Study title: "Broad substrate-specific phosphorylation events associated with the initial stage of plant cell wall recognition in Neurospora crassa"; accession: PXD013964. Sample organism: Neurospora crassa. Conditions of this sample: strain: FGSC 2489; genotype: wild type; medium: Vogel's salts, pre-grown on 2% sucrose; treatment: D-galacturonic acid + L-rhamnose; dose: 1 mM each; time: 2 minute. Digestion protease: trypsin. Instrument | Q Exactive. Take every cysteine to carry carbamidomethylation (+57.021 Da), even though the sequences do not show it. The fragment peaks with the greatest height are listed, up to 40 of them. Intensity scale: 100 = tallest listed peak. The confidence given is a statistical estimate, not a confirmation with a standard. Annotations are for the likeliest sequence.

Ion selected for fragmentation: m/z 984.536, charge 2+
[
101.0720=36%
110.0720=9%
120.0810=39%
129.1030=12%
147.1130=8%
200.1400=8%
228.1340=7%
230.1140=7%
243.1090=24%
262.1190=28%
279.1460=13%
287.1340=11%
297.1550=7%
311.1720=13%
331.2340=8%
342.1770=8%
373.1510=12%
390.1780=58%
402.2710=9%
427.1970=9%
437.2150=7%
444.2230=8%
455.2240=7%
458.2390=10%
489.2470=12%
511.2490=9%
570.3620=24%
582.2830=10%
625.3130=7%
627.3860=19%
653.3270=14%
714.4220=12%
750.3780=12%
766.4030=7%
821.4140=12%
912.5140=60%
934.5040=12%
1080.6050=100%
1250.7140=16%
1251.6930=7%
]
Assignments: 147.11 = y(1) +K, 331.23 = y(3) +AL, 402.27 = y(4) +A, 570.36 = y(6) +PA, 627.39 = y(7) +G, 714.42 = y(8) +S, 912.51 = y(10) +PT, 1080.61 = y(12) +PA, 1250.71 = y(14) +GL, 262.12 = b(2) +FN, 390.18 = b(3) +Q, 489.25 = b(4) +V, 129.10 = y(1)-H2O, 373.15 = b(3)-NH3, 200.14 = internal QV-CO, 228.13 = internal QV, 230.11 = internal TQ, 243.11 = internal NQ, 287.13 = internal TQG, 297.16 = internal GPAA, 311.17 = internal PAAA, 342.18 = internal NQV, 511.25 = internal PAPTSG, 101.07 = imm. Q, 120.08 = imm. F
Likeliest peptide: FNQVTQGLPAPTSGPAAALK
Certainty: 99%
Mods: none | Chemical formula: C88H142N24O27 | Calculated monoisotopic mass: 1967.0476 Da | Matched intensity: 79% | Cleavages seen: 12 of 19 | Taxon: Neurospora crassa